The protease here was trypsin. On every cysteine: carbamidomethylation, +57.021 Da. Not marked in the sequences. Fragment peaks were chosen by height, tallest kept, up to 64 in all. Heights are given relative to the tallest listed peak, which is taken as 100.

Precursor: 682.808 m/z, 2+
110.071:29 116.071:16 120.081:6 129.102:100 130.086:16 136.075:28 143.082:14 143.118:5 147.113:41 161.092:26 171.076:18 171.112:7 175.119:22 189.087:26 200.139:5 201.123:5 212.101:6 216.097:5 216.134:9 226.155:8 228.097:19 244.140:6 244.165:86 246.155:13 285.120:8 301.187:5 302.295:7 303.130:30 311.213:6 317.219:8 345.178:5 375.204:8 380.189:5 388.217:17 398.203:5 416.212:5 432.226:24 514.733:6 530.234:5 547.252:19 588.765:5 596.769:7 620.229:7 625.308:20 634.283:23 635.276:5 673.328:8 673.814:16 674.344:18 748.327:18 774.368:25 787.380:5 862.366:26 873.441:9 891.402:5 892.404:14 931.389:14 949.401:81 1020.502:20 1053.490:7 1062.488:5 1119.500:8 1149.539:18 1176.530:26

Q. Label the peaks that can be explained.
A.
- 129.102: y1-H2O
- 244.165: y2
- 949.401: y9
- 147.113: y1
- 303.130: b4
- 161.092: a2
- 862.366: y8
- 1176.530: y12
- 189.087: b2
- 432.226: y4
- 634.283: y6
- 228.097: b3-H2O
- 547.252: y5
- 748.327: y7
- 171.076: b2-H2O
- 388.217: a5
- 130.086: y1-NH3
- 931.389: y9-H2O
- 226.155: y2-H2O
- 285.120: b4-H2O
- 1119.500: y11
- 375.204: y3
- 171.112: internal GL
- 143.118: internal GL-CO
- 398.203: b5-H2O
- 1062.488: y10
- 216.097: internal TGG
- 416.212: b5
- 201.123: internal LS
- 588.765: y12(2+)

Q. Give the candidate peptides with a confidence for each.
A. STGGLSNNSN(deam)GMPK, high, 99%

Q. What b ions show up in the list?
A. b2, b4 and b5.

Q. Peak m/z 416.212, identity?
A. The signal at m/z 416.212 is annotated b5: the first 5 residues (STGGL), charge 1+.

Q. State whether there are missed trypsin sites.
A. No missed cleavages.

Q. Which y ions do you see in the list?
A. y1, y2, y3, y4, y5, y6, y7, y8, y9, y10, y11 and y12.